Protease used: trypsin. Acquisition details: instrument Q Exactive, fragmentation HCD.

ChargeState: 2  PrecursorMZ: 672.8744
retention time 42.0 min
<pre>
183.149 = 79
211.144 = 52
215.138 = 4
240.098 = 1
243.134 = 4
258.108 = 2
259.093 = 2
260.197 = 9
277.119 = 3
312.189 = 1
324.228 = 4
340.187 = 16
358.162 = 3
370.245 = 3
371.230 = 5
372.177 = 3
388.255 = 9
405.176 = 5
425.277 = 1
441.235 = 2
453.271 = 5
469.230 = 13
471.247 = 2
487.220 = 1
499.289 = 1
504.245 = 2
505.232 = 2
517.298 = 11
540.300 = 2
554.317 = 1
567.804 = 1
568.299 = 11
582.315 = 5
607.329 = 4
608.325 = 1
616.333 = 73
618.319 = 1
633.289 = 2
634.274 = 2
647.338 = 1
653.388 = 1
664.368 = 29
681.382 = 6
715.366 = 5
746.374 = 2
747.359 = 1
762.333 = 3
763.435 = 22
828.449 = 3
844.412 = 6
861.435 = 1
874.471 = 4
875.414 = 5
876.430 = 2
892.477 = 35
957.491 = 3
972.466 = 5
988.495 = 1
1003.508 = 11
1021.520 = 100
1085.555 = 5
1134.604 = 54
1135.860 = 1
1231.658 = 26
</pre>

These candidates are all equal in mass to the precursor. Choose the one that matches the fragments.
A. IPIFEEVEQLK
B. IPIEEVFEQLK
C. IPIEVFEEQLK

The peptide is IPIEEVFEQLK (B).

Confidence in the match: 0.99
Peaks accounted for: a2+ at 183.149 | b2+ at 211.144 | internal-IE-CO at 215.138 | internal-EQ-H2O at 240.098 | internal-IE at 243.134 | internal-EQ at 258.108 | internal-EE at 259.093 | y2+ at 260.197 | internal-FE at 277.119 | b3+ at 324.228 | internal-PIE at 340.187 | internal-EEV at 358.162 | y3-H2O+ at 370.245 | y3-NH3+ at 371.230 | internal-IEE at 372.177 | y3+ at 388.255 | internal-FEQ at 405.176 | a4+ at 425.277 | b4+ at 453.271 | internal-PIEE at 469.230 | internal-IEEV at 471.247 | y4-H2O+ at 499.289 | internal-VFEQ at 504.245 | internal-EEVF at 505.232 | y4+ at 517.298 | a5+ at 554.317 | y9++ at 567.804 | internal-PIEEV at 568.299 | b5+ at 582.315 | y10-H2O++ at 607.329 | y10++ at 616.333 | y5-NH3+ at 647.338 | a6+ at 653.388 | y5+ at 664.368 | b6+ at 681.382 | internal-PIEEVF at 715.366 | y6+ at 763.435 | b7+ at 828.449 | y7-H2O+ at 874.471 | y7+ at 892.477 | b8+ at 957.491 | y8-H2O+ at 1003.508 | y8+ at 1021.520 | b9+ at 1085.555 | y9+ at 1134.604 | y10+ at 1231.658